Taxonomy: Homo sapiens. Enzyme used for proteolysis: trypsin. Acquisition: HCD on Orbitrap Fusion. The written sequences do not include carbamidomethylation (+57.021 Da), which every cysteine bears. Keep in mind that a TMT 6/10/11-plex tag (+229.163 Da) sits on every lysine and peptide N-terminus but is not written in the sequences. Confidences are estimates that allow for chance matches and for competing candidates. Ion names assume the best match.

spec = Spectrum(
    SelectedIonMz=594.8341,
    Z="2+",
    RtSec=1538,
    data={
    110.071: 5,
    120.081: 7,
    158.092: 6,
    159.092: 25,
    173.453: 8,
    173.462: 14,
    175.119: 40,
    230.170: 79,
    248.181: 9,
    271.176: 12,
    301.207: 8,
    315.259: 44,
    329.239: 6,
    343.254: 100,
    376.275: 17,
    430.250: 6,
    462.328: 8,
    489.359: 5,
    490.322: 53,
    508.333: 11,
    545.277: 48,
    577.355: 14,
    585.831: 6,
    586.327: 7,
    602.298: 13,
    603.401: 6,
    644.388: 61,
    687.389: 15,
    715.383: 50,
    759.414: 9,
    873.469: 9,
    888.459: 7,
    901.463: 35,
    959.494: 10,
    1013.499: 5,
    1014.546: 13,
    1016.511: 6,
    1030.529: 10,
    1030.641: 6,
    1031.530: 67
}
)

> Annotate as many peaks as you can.
230.170 = cleaved tag; 644.388 = y5; 715.383 = b5; 545.277 = b3; 175.119 = y1; 901.463 = b6; 159.092 = imm(W); 687.389 = a5; 1014.546 = b7; 602.298 = b4; 271.176 = y2-NH3; 873.469 = a6; 759.414 = y6; 301.207 = b1; 888.459 = y7; 430.250 = b2; 585.831 = parent-H2O^2+; 158.092 = y1-NH3

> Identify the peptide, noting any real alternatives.
AEDGLWLR 99%

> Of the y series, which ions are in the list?
y1, y5, y6 and y7.

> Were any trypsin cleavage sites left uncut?
Missed sites: 0.

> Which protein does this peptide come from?
Cytochrome P450 4F8 (CYP4F8, P98187), residues 508 to 515.

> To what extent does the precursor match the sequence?
The calculated m/z comes out at 594.8324, for an error of +2.9 ppm.